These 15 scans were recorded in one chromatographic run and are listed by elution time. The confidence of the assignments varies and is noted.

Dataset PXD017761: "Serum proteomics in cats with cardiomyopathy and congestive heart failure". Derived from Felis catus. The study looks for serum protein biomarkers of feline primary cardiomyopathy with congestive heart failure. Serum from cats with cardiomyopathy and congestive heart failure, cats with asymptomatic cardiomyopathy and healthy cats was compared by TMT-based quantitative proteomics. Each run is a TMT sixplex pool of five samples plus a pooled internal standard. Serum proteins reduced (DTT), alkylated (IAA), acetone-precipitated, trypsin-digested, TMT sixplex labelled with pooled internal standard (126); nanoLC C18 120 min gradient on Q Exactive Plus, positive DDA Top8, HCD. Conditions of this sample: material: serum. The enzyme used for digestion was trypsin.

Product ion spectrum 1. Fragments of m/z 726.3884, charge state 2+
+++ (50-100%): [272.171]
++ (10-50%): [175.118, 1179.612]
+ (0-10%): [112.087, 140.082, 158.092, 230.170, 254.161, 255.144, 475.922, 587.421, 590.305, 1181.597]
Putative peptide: [TMT6plex]-K[TMT6plex]C[Carbamidomethyl]TESDPR selected as M+1
Conf.: more likely than not
Marked peaks:
112.087 → R-NH3 immonium
158.092 → y1-NH3
175.118 → y1
230.170 → tag ion
254.161 → y2-H2O
255.144 → y2-NH3
272.171 → y2
587.421 → b1
590.305 → b6^2
1179.612 → b6

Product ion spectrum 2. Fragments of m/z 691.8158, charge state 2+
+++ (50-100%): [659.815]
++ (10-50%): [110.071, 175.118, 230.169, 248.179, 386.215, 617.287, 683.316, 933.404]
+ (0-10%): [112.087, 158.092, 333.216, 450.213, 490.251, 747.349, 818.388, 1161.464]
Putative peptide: [TMT6plex]-MEEQADQM[Oxidation]R
Conf.: almost certain
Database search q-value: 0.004; Protein match: Apolipoprotein E (NOP53, A0ABI7Y5R7)
Marked peaks:
112.087 → R-NH3 immonium
158.092 → y1-NH3
175.118 → y1
230.169 → tag ion
333.216 → a1
386.215 → y3-CH4SO
450.213 → y3
490.251 → b2
659.815 → p-CH4SO^2
747.349 → b4
818.388 → b5
933.404 → b6

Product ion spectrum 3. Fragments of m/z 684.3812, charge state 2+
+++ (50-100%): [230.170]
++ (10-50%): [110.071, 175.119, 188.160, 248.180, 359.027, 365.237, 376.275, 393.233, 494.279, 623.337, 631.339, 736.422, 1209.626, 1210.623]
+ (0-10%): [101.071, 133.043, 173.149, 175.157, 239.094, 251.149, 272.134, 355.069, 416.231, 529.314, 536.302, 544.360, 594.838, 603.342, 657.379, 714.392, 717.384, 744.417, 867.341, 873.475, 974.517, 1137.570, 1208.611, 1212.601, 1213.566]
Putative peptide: [TMT6plex]-YTHLSC[Carbamidomethyl]K[TMT6plex] selected as M+1
Conf.: almost certain
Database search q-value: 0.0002; Protein match: Acrosin (CFI, A0ABI7ZBP8)
Marked peaks:
110.071 → H immonium
133.043 → C(cam) immonium
230.170 → tag ion
365.237 → a1
376.275 → y1
393.233 → b1
416.231 → b5^2
494.279 → b2
536.302 → y2
603.342 → a3
623.337 → y3
631.339 → b3
736.422 → y4
744.417 → b4
873.475 → y5
974.517 → y6

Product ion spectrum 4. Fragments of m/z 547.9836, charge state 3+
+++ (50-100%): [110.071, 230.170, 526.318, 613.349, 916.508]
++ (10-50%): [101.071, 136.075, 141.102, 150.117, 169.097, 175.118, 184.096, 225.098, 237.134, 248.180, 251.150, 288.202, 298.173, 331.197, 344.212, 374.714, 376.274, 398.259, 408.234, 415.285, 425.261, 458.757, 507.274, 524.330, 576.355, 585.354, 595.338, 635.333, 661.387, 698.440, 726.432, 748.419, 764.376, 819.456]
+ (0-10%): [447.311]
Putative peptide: [TMT6plex]-PAQSLPASHVHLR
Conf.: almost certain
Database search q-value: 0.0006; Protein match: Alpha-2-macroglobulin (A2M, A0ABI7YCN6)
Marked peaks:
101.071 → Q immonium
110.071 → H immonium
141.102 → int PA-CO
169.097 → int PA
175.118 → y1
225.098 → int SH
230.170 → tag ion
237.134 → int HV
251.150 → int HL
288.202 → y2
298.173 → int SLP
331.197 → y5^2
374.714 → y6^2
398.259 → b2
408.234 → y3-NH3
425.261 → y3
458.757 → y8^2
524.330 → y4
526.318 → b3
585.354 → a4
595.338 → b4-H2O
613.349 → b4
661.387 → y5
698.440 → a5
726.432 → b5
748.419 → y6
819.456 → y7
916.508 → y8

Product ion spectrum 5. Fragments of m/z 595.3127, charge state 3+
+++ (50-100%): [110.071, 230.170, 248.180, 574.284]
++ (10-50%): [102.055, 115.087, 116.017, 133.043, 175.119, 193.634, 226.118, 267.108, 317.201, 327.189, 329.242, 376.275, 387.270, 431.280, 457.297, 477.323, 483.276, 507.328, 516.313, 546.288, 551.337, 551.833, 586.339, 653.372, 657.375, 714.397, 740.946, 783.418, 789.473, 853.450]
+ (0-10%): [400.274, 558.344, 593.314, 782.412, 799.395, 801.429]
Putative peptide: [TMT6plex]-VAGEAGSEAEHEVLR selected as M+1
Conf.: almost certain
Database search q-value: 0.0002; Protein match: Fibrinogen alpha chain (FGA, A0ABI7Z0H7)
Marked peaks:
102.055 → E immonium
110.071 → H immonium
175.119 → y1
230.170 → tag ion
267.108 → int EH
327.189 → y5^2
329.242 → b1
387.270 → y3
400.274 → b2
457.297 → b3
516.313 → y4
558.344 → a4
586.339 → b4
653.372 → y5
657.375 → b5
714.397 → b6
782.412 → y6
783.418 → b7-H2O
801.429 → b7
853.450 → y7

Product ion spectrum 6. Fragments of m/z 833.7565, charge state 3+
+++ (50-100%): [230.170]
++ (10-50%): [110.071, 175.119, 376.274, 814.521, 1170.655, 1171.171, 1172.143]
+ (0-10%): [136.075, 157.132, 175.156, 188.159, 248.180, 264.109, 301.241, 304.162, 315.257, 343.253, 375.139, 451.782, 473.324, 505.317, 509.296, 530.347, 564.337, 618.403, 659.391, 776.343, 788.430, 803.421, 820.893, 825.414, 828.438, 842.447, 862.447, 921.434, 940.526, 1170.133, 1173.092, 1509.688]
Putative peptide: [TMT6plex]-C[Carbamidomethyl]AAEDK[TMT6plex]EAC[Carbamidomethyl]FAEEGPK[TMT6plex]
Conf.: highly likely
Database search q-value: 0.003; Protein match: Albumin (ALB, P49064); Peptide ends: one end was not made by the enzyme
Marked peaks:
230.170 → tag ion
376.274 → y1
473.324 → y2
530.347 → y3
659.391 → y4
776.343 → b5
788.430 → y5
820.893 → b10^2
842.447 → y6-NH3
862.447 → y11^2

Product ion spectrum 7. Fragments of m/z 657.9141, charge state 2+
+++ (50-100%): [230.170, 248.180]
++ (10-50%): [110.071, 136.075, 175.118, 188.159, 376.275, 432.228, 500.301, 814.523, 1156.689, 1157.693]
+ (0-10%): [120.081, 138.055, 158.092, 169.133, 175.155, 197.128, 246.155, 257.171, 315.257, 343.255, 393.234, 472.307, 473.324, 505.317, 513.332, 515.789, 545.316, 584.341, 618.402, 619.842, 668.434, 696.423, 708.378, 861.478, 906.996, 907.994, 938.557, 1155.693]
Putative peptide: [TMT6plex]-QVAPAIEK[TMT6plex] selected as M+1
Conf.: about even
Marked peaks:
230.170 → tag ion
376.275 → y1
505.317 → y2
618.402 → y3
696.423 → b5
938.557 → b7

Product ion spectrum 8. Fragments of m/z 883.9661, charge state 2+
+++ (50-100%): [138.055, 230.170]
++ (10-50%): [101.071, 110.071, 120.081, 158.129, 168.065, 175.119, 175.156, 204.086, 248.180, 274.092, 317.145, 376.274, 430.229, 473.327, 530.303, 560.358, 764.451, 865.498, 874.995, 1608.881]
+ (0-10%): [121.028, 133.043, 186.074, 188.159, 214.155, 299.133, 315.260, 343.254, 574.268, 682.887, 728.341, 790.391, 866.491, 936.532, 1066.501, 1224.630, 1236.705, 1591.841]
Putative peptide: TSQLLC[Carbamidomethyl]QATGFSPK[TMT6plex]
Conf.: almost certain
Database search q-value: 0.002; Protein match: Ig-like domain-containing protein (A0ABI7Y275)
Marked peaks:
101.071 → Q immonium
120.081 → F immonium
133.043 → C(cam) immonium
230.170 → tag ion
299.133 → b3-H2O
317.145 → b3
376.274 → y1
430.229 → b4
473.327 → y2
560.358 → y3
764.451 → y5
865.498 → y6
936.532 → y7
1224.630 → y9

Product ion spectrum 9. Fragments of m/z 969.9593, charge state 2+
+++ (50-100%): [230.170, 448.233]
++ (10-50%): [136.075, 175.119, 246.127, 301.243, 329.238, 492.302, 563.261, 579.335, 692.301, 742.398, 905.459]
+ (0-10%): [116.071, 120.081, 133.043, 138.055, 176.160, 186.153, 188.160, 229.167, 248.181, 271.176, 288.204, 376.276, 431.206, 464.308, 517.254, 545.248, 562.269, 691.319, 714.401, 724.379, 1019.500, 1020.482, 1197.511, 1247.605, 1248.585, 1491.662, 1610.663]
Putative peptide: [TMT6plex]-VYSYYNLDEN[Deamidated]C[Carbamidomethyl]IR
Conf.: almost certain
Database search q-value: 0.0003; Protein match: Complement C3 (C3, A0ABI8ASK7)
Marked peaks:
133.043 → C(cam) immonium
136.075 → Y immonium
175.119 → y1
230.170 → tag ion
271.176 → y2-NH3
288.204 → y2
301.243 → a1
329.238 → b1
431.206 → y3-NH3
448.233 → y3
464.308 → a2
492.302 → b2
545.248 → y4-H2O
563.261 → y4
579.335 → b3
692.301 → y5
714.401 → a4
724.379 → b4-H2O
742.398 → b4
905.459 → b5
1019.500 → b6
1197.511 → y9
1247.605 → b8
1491.662 → b10
1610.663 → y12

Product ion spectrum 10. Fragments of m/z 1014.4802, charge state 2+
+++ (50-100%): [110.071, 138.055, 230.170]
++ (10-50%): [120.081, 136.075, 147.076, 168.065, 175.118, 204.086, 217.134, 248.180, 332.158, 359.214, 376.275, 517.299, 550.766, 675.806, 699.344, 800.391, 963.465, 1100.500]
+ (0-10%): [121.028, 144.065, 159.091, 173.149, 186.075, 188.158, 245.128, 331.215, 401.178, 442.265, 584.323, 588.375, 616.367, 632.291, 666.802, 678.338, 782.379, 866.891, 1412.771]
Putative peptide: [TMT6plex]-EPQDTYHYSPFSSLQ
Conf.: almost certain
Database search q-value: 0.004; Protein match: Clusterin (CLU, A0ABI7ZKA1); Peptide ends: one end was not made by the enzyme
Marked peaks:
110.071 → H immonium
120.081 → F immonium
136.075 → Y immonium
147.076 → y1
217.134 → int PF-CO
230.170 → tag ion
245.128 → int PF
331.215 → a1
332.158 → int SPF
359.214 → b1
550.766 → b7^2
584.323 → b3
632.291 → b8^2
666.802 → b9-H2O^2
675.806 → b9^2
678.338 → y6
699.344 → b4
782.379 → b5-H2O
800.391 → b5
963.465 → b6
1100.500 → b7

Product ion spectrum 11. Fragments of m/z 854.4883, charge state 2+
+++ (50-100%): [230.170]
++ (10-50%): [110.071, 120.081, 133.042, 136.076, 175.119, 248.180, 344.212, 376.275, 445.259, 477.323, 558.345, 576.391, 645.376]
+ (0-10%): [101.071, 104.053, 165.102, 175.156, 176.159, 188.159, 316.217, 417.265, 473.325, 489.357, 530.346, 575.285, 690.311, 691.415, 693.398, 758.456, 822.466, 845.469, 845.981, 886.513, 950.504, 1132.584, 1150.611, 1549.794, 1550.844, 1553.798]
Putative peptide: [TMT6plex]-NTLSLQMN[Deamidated]SLK[TMT6plex]
Conf.: almost certain
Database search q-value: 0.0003; Protein match: IgH variable region (A0A291NGT3)
Marked peaks:
101.071 → Q immonium
104.053 → M immonium
230.170 → tag ion
316.217 → a1
344.212 → b1
376.275 → y1
417.265 → a2
445.259 → b2
489.357 → y2
530.346 → a3
558.345 → b3
576.391 → y3
645.376 → b4
691.415 → y4
758.456 → b5
822.466 → y5
845.469 → p-H2O^2
845.981 → p-NH3^2
886.513 → b6
950.504 → y6
1132.584 → b8
1150.611 → y8

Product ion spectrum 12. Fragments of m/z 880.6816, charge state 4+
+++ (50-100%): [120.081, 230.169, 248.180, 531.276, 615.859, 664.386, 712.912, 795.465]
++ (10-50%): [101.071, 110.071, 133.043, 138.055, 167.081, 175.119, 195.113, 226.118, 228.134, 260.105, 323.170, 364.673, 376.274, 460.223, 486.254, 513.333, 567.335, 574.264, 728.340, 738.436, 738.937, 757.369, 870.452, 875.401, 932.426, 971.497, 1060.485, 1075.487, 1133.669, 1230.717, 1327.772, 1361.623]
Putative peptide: [TMT6plex]-WDPELTC[Carbamidomethyl]TEVQMQ[Deamidated]SC[Carbamidomethyl]PPPPQIPNAHK[TMT6plex]
Conf.: less likely
Other contenders: [TMT6plex]-WDPELTC[Carbamidomethyl]TEVQ[Deamidated]MQSC[Carbamidomethyl]PPPPQIPNAHK[TMT6plex] (less likely); [TMT6plex]-WDPELTC[Carbamidomethyl]TEVQMQSC[Carbamidomethyl]PPPPQIPNAHK[TMT6plex] selected as M+1 (less likely)
The extra dalton could be deamidation or an isotope peak.
Protein match: Sushi domain-containing protein (CFH, A0ABI7ZF47)
Marked peaks (first sequence):
101.071 → Q immonium
110.071 → H immonium
133.043 → C(cam) immonium
195.113 → int PP
226.118 → int PQ
228.134 → int VQ
230.169 → tag ion
260.105 → int QM
323.170 → int PPQ
376.274 → y1
513.333 → y2
531.276 → b2
567.335 → y8^2
615.859 → y9^2
664.386 → y10^2
712.912 → y11^2
757.369 → b4
795.465 → y5
870.452 → b5
971.497 → b6
1133.669 → y8
1230.717 → y9
1327.772 → y10
1361.623 → b9

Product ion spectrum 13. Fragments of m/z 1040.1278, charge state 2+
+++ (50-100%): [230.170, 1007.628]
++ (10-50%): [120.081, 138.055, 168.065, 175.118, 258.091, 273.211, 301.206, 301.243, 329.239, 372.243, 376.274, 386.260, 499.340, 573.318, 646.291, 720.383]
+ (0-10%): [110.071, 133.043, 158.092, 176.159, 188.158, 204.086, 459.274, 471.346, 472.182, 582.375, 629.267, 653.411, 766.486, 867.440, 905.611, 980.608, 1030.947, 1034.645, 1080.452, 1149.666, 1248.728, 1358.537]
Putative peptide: [TMT6plex]-VGLM[Oxidation]AIVDEATK[TMT6plex]K[TMT6plex] selected as M+1
Conf.: almost certain
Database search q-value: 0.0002; Protein match: Apolipoprotein A-I (APOA1, A0ABI7YH13)
Marked peaks:
230.170 → tag ion
301.243 → a1
329.239 → b1
376.274 → y1
386.260 → b2
471.346 → a3
499.340 → b3
582.375 → b4-CH4SO
653.411 → b5-CH4SO
905.611 → y4
1007.628 → p-CH4SO^2
1034.645 → y5
1149.666 → y6
1248.728 → y7

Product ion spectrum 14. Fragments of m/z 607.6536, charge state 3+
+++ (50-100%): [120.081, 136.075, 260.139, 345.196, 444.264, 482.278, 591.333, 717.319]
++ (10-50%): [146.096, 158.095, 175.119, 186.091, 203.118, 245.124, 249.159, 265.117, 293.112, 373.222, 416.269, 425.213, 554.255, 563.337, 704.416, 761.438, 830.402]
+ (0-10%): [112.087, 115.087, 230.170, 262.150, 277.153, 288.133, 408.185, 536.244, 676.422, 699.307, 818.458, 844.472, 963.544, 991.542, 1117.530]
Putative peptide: [TMT6plex]-DVFLGT[Dehydrated]FLYEYSR
Conf.: highly likely
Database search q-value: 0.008; Protein match: Albumin (ALB, P49064)
Marked peaks:
112.087 → R-NH3 immonium
120.081 → F immonium
136.075 → Y immonium
175.119 → y1
230.170 → tag ion
245.124 → y2-NH3
249.159 → int LY-CO
262.150 → y2
265.117 → int YE-CO
277.153 → int LY
288.133 → int GT[Dehydrated]F
293.112 → int YE
345.196 → b1
408.185 → y3-NH3
416.269 → a2
425.213 → y3
444.264 → b2
536.244 → y4-H2O
554.255 → y4
563.337 → a3
591.333 → b3
676.422 → a4
699.307 → y5-H2O
704.416 → b4
717.319 → y5
761.438 → b5
830.402 → y6
844.472 → b6
963.544 → a7
991.542 → b7
1117.530 → y9

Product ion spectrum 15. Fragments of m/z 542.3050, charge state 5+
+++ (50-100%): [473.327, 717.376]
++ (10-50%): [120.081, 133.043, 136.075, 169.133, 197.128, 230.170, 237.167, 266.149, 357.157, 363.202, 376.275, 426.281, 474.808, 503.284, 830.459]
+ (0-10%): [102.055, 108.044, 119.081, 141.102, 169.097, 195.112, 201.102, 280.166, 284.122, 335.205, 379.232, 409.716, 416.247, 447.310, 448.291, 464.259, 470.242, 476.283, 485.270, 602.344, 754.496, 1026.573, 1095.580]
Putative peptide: [TMT6plex]-WSVDLPVC[Carbamidomethyl]LPVTC[Carbamidomethyl]PPPAIPK[TMT6plex] selected as M+3
Conf.: almost certain
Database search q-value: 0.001; Protein match: Beta-2-glycoprotein 1 (APOH, A0ABI7X0V5)
Marked peaks:
133.043 → C(cam) immonium
141.102 → int PA-CO
169.097 → int PA
169.133 → int PV-CO
195.112 → int PP
197.128 → int PV
230.170 → tag ion
237.167 → y2^2
266.149 → int PPA
357.157 → int PVC[Carbamidomethyl]
363.202 → int PPPA
376.275 → y1
379.232 → int PPAI
416.247 → b1
426.281 → y6^2
470.242 → int LPVC[Carbamidomethyl]
473.327 → y2
474.808 → y7^2
476.283 → int PPPAI
485.270 → b2-H2O
503.284 → b2
602.344 → b3
717.376 → b4
754.496 → y5
830.459 → b5
1026.573 → b7